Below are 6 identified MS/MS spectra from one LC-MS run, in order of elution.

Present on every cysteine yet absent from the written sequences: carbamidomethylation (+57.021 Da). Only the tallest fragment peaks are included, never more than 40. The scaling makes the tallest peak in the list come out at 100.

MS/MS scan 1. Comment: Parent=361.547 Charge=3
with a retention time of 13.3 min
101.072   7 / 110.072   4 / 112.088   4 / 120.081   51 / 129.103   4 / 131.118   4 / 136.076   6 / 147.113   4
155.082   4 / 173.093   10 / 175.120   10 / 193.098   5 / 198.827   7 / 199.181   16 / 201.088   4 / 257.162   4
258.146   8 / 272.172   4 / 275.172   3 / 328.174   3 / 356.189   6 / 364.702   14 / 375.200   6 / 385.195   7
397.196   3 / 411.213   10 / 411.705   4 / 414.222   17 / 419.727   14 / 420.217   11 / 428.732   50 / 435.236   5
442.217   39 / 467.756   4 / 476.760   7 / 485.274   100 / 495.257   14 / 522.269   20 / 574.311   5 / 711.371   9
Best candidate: LLQHRYPR
Est. probability: 0.99
Elemental formula: C49H79N17O11
Order taken from the database: H4-R5
Fragment ions: y_1 175.12; y_2 272.17; y_3 435.24; y_5++ 364.70; y_6++ 428.73; y_7++ 485.27; y_4-NH3 574.31; y_5-NH3 711.37; y_5-NH3++ 356.19; y_6-NH3++ 420.22; y_7-NH3++ 476.76; a_2 199.18; Q immonium 101.07; H immonium 110.07; R-NH3 immonium 112.09; Y immonium 136.08

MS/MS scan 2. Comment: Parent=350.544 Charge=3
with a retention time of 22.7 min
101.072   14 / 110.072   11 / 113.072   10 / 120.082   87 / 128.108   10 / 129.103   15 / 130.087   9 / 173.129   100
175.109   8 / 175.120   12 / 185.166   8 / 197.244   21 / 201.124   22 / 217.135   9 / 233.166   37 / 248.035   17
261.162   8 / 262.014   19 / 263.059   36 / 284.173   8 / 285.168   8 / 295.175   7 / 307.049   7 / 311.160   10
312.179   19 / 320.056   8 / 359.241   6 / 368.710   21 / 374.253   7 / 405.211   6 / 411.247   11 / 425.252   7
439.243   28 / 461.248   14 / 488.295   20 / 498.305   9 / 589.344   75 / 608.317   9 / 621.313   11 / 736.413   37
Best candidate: TVLFTNARK
Est. probability: 0.99
Elemental formula: C47H80N14O13
Order taken from the database: T1-V2, A7-K9
Fragment ions: y_3 374.25; y_4 488.30; y_5 589.34; y_5++ 295.18; y_6 736.41; y_6++ 368.71; y_7++ 425.25; b_2 201.12; y_1-H2O 129.10; y_1-NH3 130.09; a_2 173.13; internal-LF-CO 233.17; internal-LF 261.16; F immonium 120.08

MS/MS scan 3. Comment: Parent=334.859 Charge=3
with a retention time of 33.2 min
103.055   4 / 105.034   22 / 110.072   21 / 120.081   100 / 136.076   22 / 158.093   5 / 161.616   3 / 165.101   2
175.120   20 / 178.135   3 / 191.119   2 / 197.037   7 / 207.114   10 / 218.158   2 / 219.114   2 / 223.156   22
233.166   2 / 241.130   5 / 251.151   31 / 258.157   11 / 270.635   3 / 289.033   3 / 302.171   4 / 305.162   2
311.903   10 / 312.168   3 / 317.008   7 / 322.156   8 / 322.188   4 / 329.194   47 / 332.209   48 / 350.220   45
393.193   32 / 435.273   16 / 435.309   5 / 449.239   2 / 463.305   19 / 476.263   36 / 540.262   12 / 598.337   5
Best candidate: HIVIFAM[Oxidation]R
Est. probability: 0.99
Elemental formula: C46H75N13O10S
Order taken from the database: H1-I2
Fragment ions: y_1 175.12; y_2 322.16; y_3 393.19; y_4 540.26; y_4++ 270.64; b_2 251.15; b_3 350.22; b_4 463.31; y_1-NH3 158.09; y_2-CH4SO 258.16; y_3-CH4SO 329.19; y_4-CH4SO 476.26; b_3-H2O 332.21; a_2 223.16; a_4 435.31; internal-FA-CO 191.12; internal-FA 219.11; H immonium 110.07; F immonium 120.08

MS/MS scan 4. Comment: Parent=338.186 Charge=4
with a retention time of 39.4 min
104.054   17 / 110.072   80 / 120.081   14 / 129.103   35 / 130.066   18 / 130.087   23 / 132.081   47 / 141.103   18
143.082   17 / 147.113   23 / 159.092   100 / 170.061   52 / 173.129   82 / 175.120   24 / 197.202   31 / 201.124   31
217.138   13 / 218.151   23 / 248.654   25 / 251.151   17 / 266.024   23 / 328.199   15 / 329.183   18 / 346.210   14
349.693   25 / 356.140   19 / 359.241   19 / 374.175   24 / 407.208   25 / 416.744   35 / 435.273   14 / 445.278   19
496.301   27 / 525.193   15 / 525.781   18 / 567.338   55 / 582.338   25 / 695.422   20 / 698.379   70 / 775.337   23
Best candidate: LWSMHLHVQAK
Est. probability: 0.99
Elemental formula: C62H96N18O14S
Order taken from the database: L1-W2, S3-M4
Fragment ions: y_1 147.11; y_2 218.15; y_3 346.21; y_4 445.28; y_5 582.34; y_6 695.42; y_7++ 416.74; y_9++ 525.78; y_1-H2O 129.10; y_1-NH3 130.09; y_2-NH3 201.12; y_3-H2O 328.20; y_3-NH3 329.18; internal-SMH 356.14; M immonium 104.05; H immonium 110.07; W immonium 159.09
Likely co-fragmented peptide: LSIMAHLAR (3+), giving y_1 175.12; y_3 359.24; y_4 496.30; y_5 567.34; y_6 698.38

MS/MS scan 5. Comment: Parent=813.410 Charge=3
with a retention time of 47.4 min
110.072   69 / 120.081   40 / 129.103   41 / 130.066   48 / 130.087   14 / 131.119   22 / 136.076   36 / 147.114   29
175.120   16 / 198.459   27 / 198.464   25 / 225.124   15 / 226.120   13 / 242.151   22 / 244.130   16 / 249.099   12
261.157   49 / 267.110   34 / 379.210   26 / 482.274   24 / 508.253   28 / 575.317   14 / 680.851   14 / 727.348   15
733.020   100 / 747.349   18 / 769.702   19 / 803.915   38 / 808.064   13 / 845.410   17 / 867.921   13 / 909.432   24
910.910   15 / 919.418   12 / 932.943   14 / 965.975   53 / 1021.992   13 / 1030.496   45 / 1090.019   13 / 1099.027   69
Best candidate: LQHELEEAEERADIAESQVNK
Est. probability: 0.90
Elemental formula: C101H164N30O40
Order taken from the database: L1-Q2, E6-A15, S17-V19
Fragment ions: y_1 147.11; y_2 261.16; y_5 575.32; y_16++ 909.43; y_17++ 965.98; y_18++ 1030.50; y_19++ 1099.03; y_19+++ 733.02; b_2 242.15; b_3 379.21; b_4 508.25; b_15++ 867.92; y_1-H2O 129.10; y_1-NH3 130.09; y_2-NH3 244.13; y_18-NH3++ 1021.99; y_19-H2O++ 1090.02; b_2-NH3 225.12; internal-HE-H2O 249.10; internal-HE 267.11; H immonium 110.07

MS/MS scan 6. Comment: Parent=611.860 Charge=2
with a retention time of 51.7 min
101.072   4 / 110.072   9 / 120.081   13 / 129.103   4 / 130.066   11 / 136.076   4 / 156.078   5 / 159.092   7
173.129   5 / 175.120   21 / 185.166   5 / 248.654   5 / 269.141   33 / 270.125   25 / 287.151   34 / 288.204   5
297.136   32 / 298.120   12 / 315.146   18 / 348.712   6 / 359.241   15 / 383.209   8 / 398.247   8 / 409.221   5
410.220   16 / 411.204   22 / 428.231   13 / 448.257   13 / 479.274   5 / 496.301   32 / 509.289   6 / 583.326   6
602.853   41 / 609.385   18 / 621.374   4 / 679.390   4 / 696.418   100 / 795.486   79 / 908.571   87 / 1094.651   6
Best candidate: QWLVSIHAIR
Est. probability: 0.99
Elemental formula: C57H91N17O13
Order taken from the database: none
Fragment ions: y_1 175.12; y_2 288.20; y_3 359.24; y_4 496.30; y_5 609.39; y_6 696.42; y_6++ 348.71; y_7 795.49; y_7++ 398.25; y_8 908.57; y_9 1094.65; b_2 315.15; b_3 428.23; y_4-NH3 479.27; y_6-NH3 679.39; b_2-H2O 297.14; b_2-NH3 298.12; b_3-H2O 410.22; b_3-NH3 411.20; b_4-H2O 509.29; a_1 101.07; a_2 287.15; parent-H2O++ 602.85; internal-SIHA 409.22; H immonium 110.07; W immonium 159.09

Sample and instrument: Species of origin: Homo sapiens. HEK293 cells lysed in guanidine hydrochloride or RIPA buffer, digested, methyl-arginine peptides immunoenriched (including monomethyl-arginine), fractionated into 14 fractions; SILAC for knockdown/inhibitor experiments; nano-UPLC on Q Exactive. Sample details: strain: HEK293; material: cells; fraction: 13. The digestion used trypsin. These are HCD spectra.